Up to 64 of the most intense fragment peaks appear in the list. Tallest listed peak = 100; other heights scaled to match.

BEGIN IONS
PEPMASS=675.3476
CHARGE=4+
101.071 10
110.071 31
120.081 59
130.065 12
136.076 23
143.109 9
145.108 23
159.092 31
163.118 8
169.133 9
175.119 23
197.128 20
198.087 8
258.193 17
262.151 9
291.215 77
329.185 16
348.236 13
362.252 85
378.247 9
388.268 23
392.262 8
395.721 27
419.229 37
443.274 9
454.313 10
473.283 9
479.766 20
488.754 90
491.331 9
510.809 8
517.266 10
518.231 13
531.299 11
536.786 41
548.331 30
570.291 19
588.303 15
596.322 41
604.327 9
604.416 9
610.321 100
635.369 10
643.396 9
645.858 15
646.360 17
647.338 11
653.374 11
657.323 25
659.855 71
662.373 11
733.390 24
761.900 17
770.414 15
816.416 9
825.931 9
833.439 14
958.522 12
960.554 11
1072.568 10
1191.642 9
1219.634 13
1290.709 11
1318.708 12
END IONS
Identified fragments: 291.215 -> y1; 362.252 -> y2; 548.331 -> y3; 662.373 -> y4; 833.439 -> y6; 443.274 -> b3; 958.522 -> b7; 479.766 -> b7++; 1072.568 -> b8; 536.786 -> b8++; 1219.634 -> b9; 610.321 -> b9++; 1318.708 -> b10; 659.855 -> b10++; 733.390 -> b11++; 761.900 -> b12++; 825.931 -> b13++; 816.416 -> y6-NH3; 1191.642 -> a9; 1290.709 -> a10; 101.071 -> Imm-Q; 120.081 -> Imm-F; 159.092 -> Imm-W; 145.108 -> whole tag
Putative IDs:
1. [iTRAQ4plex]-GQIFRPDNFVFGQSGAGNNWAK[iTRAQ4plex] | 99%
Modifications: an iTRAQ 4-plex tag on the N-terminus and an iTRAQ 4-plex tag on K22
Elemental formula: C117[13C]6H180N34[15N]2O33
Calculated monoisotopic mass: 2697.3656 Da
Error: -1.6 ppm
Share of listed intensity explained: 51%
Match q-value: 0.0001

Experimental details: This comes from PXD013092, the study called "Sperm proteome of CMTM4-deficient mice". Derived from Mus musculus. Sample details: material: sperm; itraq mix: Cmtm4 knockout and wild type. Protein digestion was performed with trypsin. Which instrument? Q Exactive.